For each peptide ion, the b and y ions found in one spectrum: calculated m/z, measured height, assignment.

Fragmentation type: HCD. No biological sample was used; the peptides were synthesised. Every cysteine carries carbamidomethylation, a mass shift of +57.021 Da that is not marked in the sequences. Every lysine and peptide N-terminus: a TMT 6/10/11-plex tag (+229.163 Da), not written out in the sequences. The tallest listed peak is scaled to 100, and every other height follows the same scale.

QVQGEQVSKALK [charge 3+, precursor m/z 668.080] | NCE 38
358.229 100 (b1)
823.006 61 (y11(2+))
376.276 60 (y1)
457.297 53 (b2)
560.397 38 (y3)
709.443 38 (y9(2+))
773.472 36 (y10(2+))
585.356 35 (b3)
502.847 34 (y5(2+))
489.360 29 (y2)
616.411 28 (y7(2+))
721.922 26 (b9(2+))
757.441 23 (b10(2+))
771.420 22 (b5)
899.478 20 (b6)
552.381 18 (y6(2+))
813.983 18 (b11(2+))
459.331 15 (y4(2+))
1004.687 15 (y5)
642.377 11 (b4)
998.547 10 (b7)
680.932 8 (y8(2+))
917.655 5 (y4)
1103.755 5 (y6)
1085.579 4 (b8)
1417.878 3 (y9)
1231.814 2 (y7)
1360.856 1 (y8)

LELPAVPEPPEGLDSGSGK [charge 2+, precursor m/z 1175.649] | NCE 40
472.297 100 (b2)
585.381 46 (b3)
753.471 40 (b5)
1272.663 33 (y11)
664.383 31 (y5)
343.254 25 (b1)
682.434 17 (b4)
1175.611 13 (y10)
949.515 12 (y8)
852.539 11 (b6)
577.351 9 (y4)
636.835 9 (y11(2+))
779.410 9 (y6)
433.297 8 (y2)
376.276 6 (y1)
520.329 6 (y3)
1498.759 5 (y13)
1078.558 4 (y9)
892.494 3 (y7)
588.309 2 (y10(2+))

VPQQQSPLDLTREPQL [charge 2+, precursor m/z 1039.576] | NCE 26
329.239 100 (b1)
875.460 65 (y15(2+))
856.489 31 (y7)
861.473 23 (b13(2+))
1749.913 20 (y15)
1222.663 17 (b9)
357.213 12 (y3)
974.029 11 (b15(2+))
796.952 8 (b12(2+))
1181.652 8 (y10)
897.499 7 (b6)
810.467 6 (b5)
1268.684 5 (y11)
554.350 4 (b3)
682.409 4 (b4)
642.357 3 (y5)
743.405 3 (y6)
971.516 3 (y8)
486.256 2 (y4)
1107.636 2 (b8)
1335.747 2 (b10)
1396.743 2 (y12)
1524.802 2 (y13)
426.291 1 (b2)

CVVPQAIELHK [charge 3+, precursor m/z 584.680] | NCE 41
588.338 100 (b3)
489.269 49 (b2)
376.276 47 (y1)
513.335 35 (y2)
257.171 24 (y2(2+))
390.201 21 (b1)
813.449 15 (b5)
884.486 14 (b6)
626.419 13 (y3)
755.461 12 (y4)
313.713 3 (y3(2+))
868.545 3 (y5)
939.582 2 (y6)
997.570 2 (b7)
1126.613 2 (b8)
685.390 1 (b4)

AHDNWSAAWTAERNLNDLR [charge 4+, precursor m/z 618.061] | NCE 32
288.203 100 (y2)
808.911 73 (y14(2+))
334.172 63 (b4(2+))
765.395 57 (y13(2+))
729.876 42 (y12(2+))
694.357 40 (y11(2+))
667.336 29 (b4)
601.318 26 (y10(2+))
427.211 25 (b5(2+))
277.150 22 (b3(2+))
470.727 16 (b6(2+))
553.293 16 (b3)
901.950 14 (y15(2+))
506.246 11 (b7(2+))
175.119 10 (y1)
438.266 10 (b2)
219.637 9 (b2(2+))
541.764 9 (b8(2+))
550.794 8 (y9(2+))
301.207 4 (b1)
450.754 4 (y7(2+))
958.972 4 (y16(2+))
853.415 3 (b5)
1082.522 3 (b8)
515.275 2 (y8(2+))
744.400 2 (y6)
634.804 1 (b9(2+))
1011.485 1 (b7)

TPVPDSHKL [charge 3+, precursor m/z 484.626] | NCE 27
357.229 100 (y4(2+))
739.419 62 (b5)
489.360 50 (y2)
527.339 42 (b3)
463.269 38 (y6(2+))
313.713 21 (y3(2+))
482.258 21 (b7(2+))
826.451 17 (b6)
331.218 12 (b1)
561.329 8 (y8(2+))
626.419 8 (y3)
828.478 8 (y5)
925.530 8 (y6)
713.451 4 (y4)

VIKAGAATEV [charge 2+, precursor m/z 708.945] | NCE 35
650.405 100 (b9(2+))
535.360 79 (b7(2+))
585.884 71 (b8(2+))
499.842 63 (b6(2+))
329.239 37 (b1)
464.323 25 (b5(2+))
442.323 17 (b2)
1088.651 13 (y9)
975.567 10 (y8)
1069.713 6 (b7)
799.581 5 (b3)
998.676 5 (b6)
348.177 4 (y3)
870.618 3 (b4)
927.639 3 (b5)
118.086 2 (y1)
247.129 2 (y2)
1170.761 2 (b8)

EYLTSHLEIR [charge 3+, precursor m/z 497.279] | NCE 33
530.330 100 (y4)
522.276 76 (b2)
288.203 60 (y2)
635.360 58 (b3)
823.440 52 (b5)
334.198 50 (y5(2+))
736.408 42 (b4)
417.246 38 (y3)
667.389 37 (y5)
754.421 34 (y6)
359.213 23 (b1)
175.119 22 (y1)
855.468 19 (y7)
480.753 18 (b6(2+))
377.714 17 (y6(2+))
601.816 16 (b8(2+))
428.238 8 (y7(2+))
537.295 6 (b7(2+))
566.311 2 (y9(2+))
968.552 2 (y8)
1131.616 2 (y9)
484.780 1 (y8(2+))
658.358 1 (b9(2+))

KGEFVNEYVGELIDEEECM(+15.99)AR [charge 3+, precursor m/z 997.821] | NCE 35
631.861 100 (b7(2+))
713.393 53 (b8(2+))
567.340 38 (b6(2+))
855.959 29 (b11(2+))
762.927 22 (b9(2+))
460.784 17 (b4(2+))
387.250 16 (b3(2+))
510.318 15 (b5(2+))
791.438 15 (b10(2+))
1055.377 12 (y8)
1262.714 12 (b7)
1467.609 10 (y12)
920.561 9 (b4)
175.119 8 (y1)
1168.461 8 (y9)
912.501 7 (b12(2+))
940.350 7 (y7)
1019.629 7 (b5)
773.492 6 (b3)
1133.672 6 (b6)
1425.778 6 (b8)
587.428 4 (b1)
682.265 4 (y5)
811.307 4 (y6)
1281.545 4 (y10)
246.156 3 (y2)
1026.556 3 (b14(2+))
553.222 2 (y4)
1524.846 2 (b9)
1566.677 2 (y13)
294.218 1 (b1(2+))
644.450 1 (b2)
969.043 1 (b13(2+))

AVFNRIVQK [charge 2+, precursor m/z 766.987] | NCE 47
301.207 100 (b1)
400.276 77 (b2)
547.344 32 (b3)
661.387 28 (b4)
376.276 27 (y1)
504.334 16 (y2)
603.403 13 (y3)
817.488 12 (b5)
716.487 7 (y4)
409.248 4 (b5(2+))
515.324 3 (b7(2+))
1029.641 2 (b7)

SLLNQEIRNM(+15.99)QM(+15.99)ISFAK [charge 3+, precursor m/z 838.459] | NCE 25
800.431 100 (y11(2+))
681.413 50 (y4)
914.514 50 (b6)
376.276 25 (y1)

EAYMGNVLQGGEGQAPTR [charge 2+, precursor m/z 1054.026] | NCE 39
359.213 100 (b1)
430.250 92 (b2)
593.313 80 (b3)
895.418 75 (b6)
629.337 41 (y6)
994.487 38 (b7)
175.119 35 (y1)
724.354 34 (b4)
1383.698 31 (y14)
872.422 30 (y9)
1113.565 29 (y11)
1000.481 25 (y10)
1107.571 24 (b8)
1514.738 21 (y15)
444.257 20 (y4)
373.219 18 (y3)
781.375 18 (b5)
815.401 12 (y8)
1212.633 11 (y12)
1235.629 11 (b9)
1478.715 6 (b12)

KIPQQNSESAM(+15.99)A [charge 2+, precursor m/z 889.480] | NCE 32
771.438 100 (b10(2+))
735.919 98 (b9(2+))
692.403 83 (b8(2+))
700.512 83 (b2)
587.428 55 (b1)
844.956 40 (b11(2+))
237.090 32 (y2)
584.366 25 (b6(2+))
627.882 23 (b7(2+))
1078.447 14 (y10)
925.624 12 (b4)
308.127 11 (y3)
1383.800 10 (b8)
1053.682 9 (b5)
1167.725 9 (b6)
395.159 7 (y4)
1254.757 5 (b7)
1470.832 5 (b9)
1541.869 4 (b10)
611.234 2 (y6)
725.277 2 (y7)
853.336 2 (y8)
1191.531 2 (y11)
524.202 1 (y5)
797.565 1 (b3)